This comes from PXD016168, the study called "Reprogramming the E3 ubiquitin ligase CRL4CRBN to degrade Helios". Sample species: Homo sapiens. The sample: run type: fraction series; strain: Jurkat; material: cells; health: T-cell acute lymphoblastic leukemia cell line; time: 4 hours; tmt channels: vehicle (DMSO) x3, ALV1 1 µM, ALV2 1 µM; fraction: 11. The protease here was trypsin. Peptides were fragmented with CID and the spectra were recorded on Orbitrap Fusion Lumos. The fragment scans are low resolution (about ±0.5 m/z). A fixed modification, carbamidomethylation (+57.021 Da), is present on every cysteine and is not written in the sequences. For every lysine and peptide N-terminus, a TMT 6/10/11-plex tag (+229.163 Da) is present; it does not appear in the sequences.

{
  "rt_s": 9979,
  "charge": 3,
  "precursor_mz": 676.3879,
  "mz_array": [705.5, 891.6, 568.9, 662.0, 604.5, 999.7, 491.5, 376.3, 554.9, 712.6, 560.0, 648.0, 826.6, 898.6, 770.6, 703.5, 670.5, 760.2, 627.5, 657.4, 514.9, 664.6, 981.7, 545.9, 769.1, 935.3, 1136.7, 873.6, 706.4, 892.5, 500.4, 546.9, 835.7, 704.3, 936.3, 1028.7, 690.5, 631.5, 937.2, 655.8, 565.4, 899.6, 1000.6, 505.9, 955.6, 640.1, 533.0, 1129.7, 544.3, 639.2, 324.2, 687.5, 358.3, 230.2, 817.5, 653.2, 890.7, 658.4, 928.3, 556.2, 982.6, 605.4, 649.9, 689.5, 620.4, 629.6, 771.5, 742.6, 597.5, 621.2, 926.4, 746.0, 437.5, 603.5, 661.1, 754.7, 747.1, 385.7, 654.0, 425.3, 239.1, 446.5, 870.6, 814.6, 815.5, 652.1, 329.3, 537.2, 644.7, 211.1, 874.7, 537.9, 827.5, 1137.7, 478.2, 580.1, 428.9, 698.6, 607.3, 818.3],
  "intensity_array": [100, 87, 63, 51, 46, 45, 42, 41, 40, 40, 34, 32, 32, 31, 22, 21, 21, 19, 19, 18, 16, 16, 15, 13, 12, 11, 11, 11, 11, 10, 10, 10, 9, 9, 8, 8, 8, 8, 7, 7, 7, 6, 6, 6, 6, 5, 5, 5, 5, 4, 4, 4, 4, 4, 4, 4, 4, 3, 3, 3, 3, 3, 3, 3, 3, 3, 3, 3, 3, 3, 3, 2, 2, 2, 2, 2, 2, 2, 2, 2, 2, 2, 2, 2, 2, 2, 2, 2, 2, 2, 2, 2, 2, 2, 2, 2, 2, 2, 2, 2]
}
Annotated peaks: 358.3: b1, 376.3: y1, 491.5: y2, 500.4: b6(2+), 514.9: y6(2+), 544.3: b2, 560.0: b7-H2O(2+), 565.4: y7(2+), 568.9: b7(2+), 604.5: y3, 605.4: y3 13C, 657.4: b3, 658.4: b3 13C, 662.0: b8(2+), 670.5: parent-H2O(3+), 687.5: y4-H2O, 703.5: b9-H2O(2+), 705.5: y4, 706.4: y4 13C, 712.6: b9(2+), 760.2: b10-H2O(2+), 769.1: b10(2+), 770.6: b4, 771.5: b4 13C, 826.6: b11(2+), 835.7: y11(2+), 873.6: y5-H2O, 874.7: y5-H2O 13C, 891.6: y5, 892.5: y5 13C, 898.6: b5, 899.6: b5 13C, 981.7: b6-H2O, 999.7: b6, 1000.6: b6 13C, 1028.7: y6, 1129.7: y7, 1136.7: b7, 1137.7: b7 13C
Candidates: {"QWLLQTHWTLDK": 0.99}
Elemental formula: C90[13C]8H149N21[15N]2O23; Cleavages seen: 11 of 11; Species: Homo sapiens; Measured neutral mass: 2026.142 Da; Stretches of unproven order: none